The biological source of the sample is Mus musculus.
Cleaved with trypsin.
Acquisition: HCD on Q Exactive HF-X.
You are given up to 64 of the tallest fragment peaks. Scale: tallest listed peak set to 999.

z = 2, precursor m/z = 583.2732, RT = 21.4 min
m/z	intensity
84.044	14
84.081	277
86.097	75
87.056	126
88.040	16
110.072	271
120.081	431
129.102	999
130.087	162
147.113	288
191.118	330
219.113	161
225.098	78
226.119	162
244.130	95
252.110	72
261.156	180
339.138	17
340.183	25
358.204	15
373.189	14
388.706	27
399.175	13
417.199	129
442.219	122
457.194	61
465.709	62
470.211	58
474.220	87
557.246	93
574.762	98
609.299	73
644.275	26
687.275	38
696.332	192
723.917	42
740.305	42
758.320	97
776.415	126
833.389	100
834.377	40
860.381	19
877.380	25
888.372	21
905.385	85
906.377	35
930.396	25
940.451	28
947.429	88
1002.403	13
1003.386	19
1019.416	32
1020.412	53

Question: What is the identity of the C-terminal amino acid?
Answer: K (lysine).

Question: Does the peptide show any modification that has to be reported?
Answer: No, none.

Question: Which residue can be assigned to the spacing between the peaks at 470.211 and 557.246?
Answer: The separation is 87.035, consistent with serine (S) at residue mass 87.032.

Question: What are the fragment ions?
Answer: 147.113 -> y1 +K; 261.156 -> y2 +N; 609.299 -> y5 +SNF; 696.332 -> y6 +S; 833.389 -> y7 +H; 417.199 -> y7(2+); 947.429 -> y8 +N; 474.220 -> y8(2+); 219.113 -> b2 +AF; 470.211 -> b4 +NH; 557.246 -> b5 +S; 644.275 -> b6 +S; 758.320 -> b7 +N; 905.385 -> b8 +F; 129.102 -> y1-H2O; 130.087 -> y1-NH3; 244.130 -> y2-NH3; 930.396 -> y8-NH3; 465.709 -> y8-NH3(2+); 740.305 -> b7-H2O; 888.372 -> b8-NH3; 1002.403 -> b9-NH3; 191.118 -> a2; 442.219 -> a4; 574.762 -> prec-NH3(2+); 225.098 -> int(HS); 252.110 -> int(NH); 339.138 -> int(NHS); 399.175 -> int(FNH); 84.081 -> imm K-NH3; 87.056 -> imm N; 110.072 -> imm H; 120.081 -> imm F

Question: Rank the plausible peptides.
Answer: {"AFNHSSNFNK": 0.99}

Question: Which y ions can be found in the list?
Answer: y1, y2, y5, y6, y7 and y8.

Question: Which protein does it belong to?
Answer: Zinc finger and SCAN domain-containing protein 21 (Zscan21, Q07231), residues 506 to 515.